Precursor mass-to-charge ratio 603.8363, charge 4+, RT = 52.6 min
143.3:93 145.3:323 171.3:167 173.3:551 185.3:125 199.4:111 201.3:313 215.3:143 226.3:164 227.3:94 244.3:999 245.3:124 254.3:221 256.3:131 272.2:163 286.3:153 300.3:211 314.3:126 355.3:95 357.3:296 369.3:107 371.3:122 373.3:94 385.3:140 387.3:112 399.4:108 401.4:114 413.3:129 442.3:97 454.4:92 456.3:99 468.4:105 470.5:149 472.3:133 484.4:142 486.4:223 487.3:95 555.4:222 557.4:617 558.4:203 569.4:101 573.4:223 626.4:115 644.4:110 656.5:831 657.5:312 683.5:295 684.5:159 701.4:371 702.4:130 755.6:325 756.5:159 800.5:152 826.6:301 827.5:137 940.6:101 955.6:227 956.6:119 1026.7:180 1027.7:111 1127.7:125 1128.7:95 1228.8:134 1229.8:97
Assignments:
ion	m/z
a2	145.3
b2	173.3
y2	244.3
b3	286.3
y3	357.3
b4-H2O	369.3
b4	387.3
y4-H2O	468.4
b5-H2O	484.4
y4	486.4
y4 iso1	487.3
y5	557.4
y5 iso1	558.4
b6	573.4
b7-H2O	626.4
b7	644.4
y6	656.5
y6 iso1	657.5
b8-H2O	683.5
b8-H2O iso1	684.5
b8	701.4
b8 iso1	702.4
y7	755.6
y7 iso1	756.5
b9	800.5
y8	826.6
y8 iso1	827.5
b11-H2O	940.6
y9	955.6
y9 iso1	956.6
y10	1026.7
y10 iso1	1027.7
y11	1127.7
y11 iso1	1128.7
y12	1228.8
y12 iso1	1229.8
Top candidate: TALTDAAGVASLLTTAEAVVAELPK
Est. probability: 0.99
Modified residues: none
Molecular formula: C106H182N26O37
Precursor mass error: +0.1 ppm
Residues whose order the peaks leave open: T1-A2, D5-A6, A10-L13, P24-K25

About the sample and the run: In terms of species, the sample is from Apis mellifera. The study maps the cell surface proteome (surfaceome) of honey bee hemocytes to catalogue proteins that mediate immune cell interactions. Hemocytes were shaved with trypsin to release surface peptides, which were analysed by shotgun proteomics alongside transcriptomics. Peptides were produced with trypsin as the protease. The instrument was Orbitrap Exploris 240, and the fragmentation method was HCD. Expect fragment mass errors of up to 0.5 m/z.